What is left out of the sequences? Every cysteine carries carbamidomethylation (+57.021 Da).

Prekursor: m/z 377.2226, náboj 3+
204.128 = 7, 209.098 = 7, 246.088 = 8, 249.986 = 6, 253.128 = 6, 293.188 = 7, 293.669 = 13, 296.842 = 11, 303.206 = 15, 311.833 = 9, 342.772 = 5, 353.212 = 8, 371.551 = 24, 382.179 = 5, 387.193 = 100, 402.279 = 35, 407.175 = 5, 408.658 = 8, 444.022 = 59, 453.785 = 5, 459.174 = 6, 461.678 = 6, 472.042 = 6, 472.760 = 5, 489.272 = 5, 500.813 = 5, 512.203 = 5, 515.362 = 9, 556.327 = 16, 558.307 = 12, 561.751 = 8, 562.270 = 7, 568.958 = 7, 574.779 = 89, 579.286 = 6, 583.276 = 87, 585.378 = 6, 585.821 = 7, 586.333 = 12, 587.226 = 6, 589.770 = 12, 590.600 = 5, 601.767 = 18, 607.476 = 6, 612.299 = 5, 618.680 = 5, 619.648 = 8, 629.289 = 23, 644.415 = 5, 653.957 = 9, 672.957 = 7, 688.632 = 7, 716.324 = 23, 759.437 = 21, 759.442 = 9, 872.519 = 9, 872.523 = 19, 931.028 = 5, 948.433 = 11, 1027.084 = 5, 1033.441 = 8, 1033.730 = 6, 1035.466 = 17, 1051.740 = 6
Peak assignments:
402.279	y3
515.362	y4
644.415	y5
759.437	y6
872.519	y7
500.813	y8++
353.212	b3-H2O
371.551	precursor-NH3+++
First choice: EKIDEIVKR [probable]
Calculated monoisotopic mass: 1128.6503 Da | Mass error: -3.8 ppm | Explained intensity: 13% | From protein: Malate dehydrogenase (CPM_0403, A0A1N5T270) | Location: 205-213 | Organism: Cuniculiplasma divulgatum | Measured neutral mass: 1128.646 Da

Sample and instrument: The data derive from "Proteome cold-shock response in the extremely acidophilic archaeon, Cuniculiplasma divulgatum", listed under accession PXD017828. Origin (species): Cuniculiplasma divulgatum. Recorded for this sample: strain: S5 (JCM 30642T); material: cells; medium: modified DSMZ medium 88. The enzyme used for digestion was trypsin.